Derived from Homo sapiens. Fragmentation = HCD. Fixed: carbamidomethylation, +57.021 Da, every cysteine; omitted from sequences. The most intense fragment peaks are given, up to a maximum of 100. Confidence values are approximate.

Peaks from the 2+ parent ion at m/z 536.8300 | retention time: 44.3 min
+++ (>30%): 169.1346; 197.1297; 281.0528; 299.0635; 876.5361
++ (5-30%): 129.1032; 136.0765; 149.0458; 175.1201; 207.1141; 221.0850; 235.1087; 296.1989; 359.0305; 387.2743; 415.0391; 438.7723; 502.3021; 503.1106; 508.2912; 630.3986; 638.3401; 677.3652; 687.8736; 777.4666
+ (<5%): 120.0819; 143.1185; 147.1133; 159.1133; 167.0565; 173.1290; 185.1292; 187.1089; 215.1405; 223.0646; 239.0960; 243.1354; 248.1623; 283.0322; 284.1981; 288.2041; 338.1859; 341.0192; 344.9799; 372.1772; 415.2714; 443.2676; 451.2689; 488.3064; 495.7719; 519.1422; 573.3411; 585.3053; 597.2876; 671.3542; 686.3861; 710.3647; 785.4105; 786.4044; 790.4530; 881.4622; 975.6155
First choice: PVVFKDVIR (confidence 99%)
Mods: none; Chemical formula: C51H85N13O12; Error: +1.3 ppm; Share of listed intensity explained: 38%; Protein's organism: Homo sapiens; Measured neutral mass: 1071.645 Da; Order taken from the database: none
Assigned peaks: 876.54 [y7], 197.13 [b2], 169.13 [a2], 777.47 [y6], 630.40 [y5], 296.20 [b3], 502.30 [y4], 175.12 [y1], 387.27 [y3], 438.77 [y7++], 120.08 [imm. F], 288.20 [y2], 686.39 [b6], 415.27 [a4], 488.31 [y8++], 443.27 [b4]